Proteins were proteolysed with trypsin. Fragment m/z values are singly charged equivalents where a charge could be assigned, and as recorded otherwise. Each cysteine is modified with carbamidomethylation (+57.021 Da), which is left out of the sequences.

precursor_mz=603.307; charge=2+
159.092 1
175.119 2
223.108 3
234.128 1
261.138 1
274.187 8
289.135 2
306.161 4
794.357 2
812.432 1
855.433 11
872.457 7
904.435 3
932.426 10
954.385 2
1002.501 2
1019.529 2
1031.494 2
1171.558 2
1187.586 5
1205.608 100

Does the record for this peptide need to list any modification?
The answer is no.

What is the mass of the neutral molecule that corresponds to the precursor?
Computed: 1204.599 Da. Method: (m/z − 1.00728) × 2.

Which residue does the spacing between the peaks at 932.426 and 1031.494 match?
Spacing 99.068 -> valine (V), residue mass 99.068.

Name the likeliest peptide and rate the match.
1) WFPSREEVR, confident

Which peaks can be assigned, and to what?
mz,ion
159.092,W immonium
175.119,y1
274.187,y2
306.161,a2
855.433,y7-NH3
872.457,y7
904.435,a7
932.426,b7
1002.501,y8-NH3
1019.529,y8
1031.494,b8
1205.608,precursor

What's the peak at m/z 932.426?
m/z 932.426 is labelled b7, which refers to the first 7 residues (WFPSREE), charge 1+.

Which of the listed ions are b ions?
b7 and b8.

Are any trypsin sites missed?
1, located after R5.

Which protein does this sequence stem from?
Uncharacterized protein LOC113495595 isoform X1 (LOC113495595, A0A7E5VPD6, Trichoplusia ni), residues 202 to 210.